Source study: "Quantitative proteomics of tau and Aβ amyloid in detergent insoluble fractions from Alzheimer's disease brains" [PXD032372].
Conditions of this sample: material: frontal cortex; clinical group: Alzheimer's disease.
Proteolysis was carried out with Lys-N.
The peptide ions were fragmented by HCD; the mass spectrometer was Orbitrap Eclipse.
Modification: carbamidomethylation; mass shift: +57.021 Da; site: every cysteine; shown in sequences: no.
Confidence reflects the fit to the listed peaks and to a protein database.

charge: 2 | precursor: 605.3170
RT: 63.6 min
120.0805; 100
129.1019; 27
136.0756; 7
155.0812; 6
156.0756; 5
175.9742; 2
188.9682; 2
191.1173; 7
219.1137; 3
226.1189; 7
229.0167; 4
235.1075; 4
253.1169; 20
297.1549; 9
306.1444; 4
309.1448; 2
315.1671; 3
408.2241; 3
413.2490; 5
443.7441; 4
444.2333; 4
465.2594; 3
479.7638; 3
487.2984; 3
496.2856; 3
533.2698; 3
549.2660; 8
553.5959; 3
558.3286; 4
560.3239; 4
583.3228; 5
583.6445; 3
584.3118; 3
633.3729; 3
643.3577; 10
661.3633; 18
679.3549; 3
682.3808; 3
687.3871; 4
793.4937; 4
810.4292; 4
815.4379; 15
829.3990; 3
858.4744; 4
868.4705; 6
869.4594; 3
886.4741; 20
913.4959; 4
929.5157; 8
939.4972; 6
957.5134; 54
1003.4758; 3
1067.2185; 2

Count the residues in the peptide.
Length: 13 residues.

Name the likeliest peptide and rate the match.
KAGGVFTPGAAFS
P(correct): 0.99
Other possibilities: none found

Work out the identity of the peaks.
120.08 is F immonium | 155.08 is internal PG | 191.12 is internal AF-CO | 219.11 is internal AF | 226.12 is internal PGA | 235.11 is y2-H2O | 253.12 is y2 | 297.15 is b4-NH3 | 306.14 is y3-H2O | 408.22 is b9++ | 413.25 is b5 | 443.74 is b10++ | 549.27 is y6 | 560.32 is b6 | 633.37 is a7 | 643.36 is b7-H2O | 661.36 is b7 | 815.44 is b9 | 868.47 is b10-H2O | 869.46 is b10-NH3 | 886.47 is b10 | 929.52 is a11 | 939.50 is b11-H2O | 957.51 is b11

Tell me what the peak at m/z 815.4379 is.
What appears at m/z 815.4379 is b9, namely the first 9 residues (KAGGVFTPG), charge 1+.

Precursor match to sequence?
The m/z should be 605.3168 in theory, so the error is +0.4 ppm.

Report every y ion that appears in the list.
y2 and y6.

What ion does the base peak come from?
The peak at m/z 120.0805 is F immonium: the immonium ion of phenylalanine.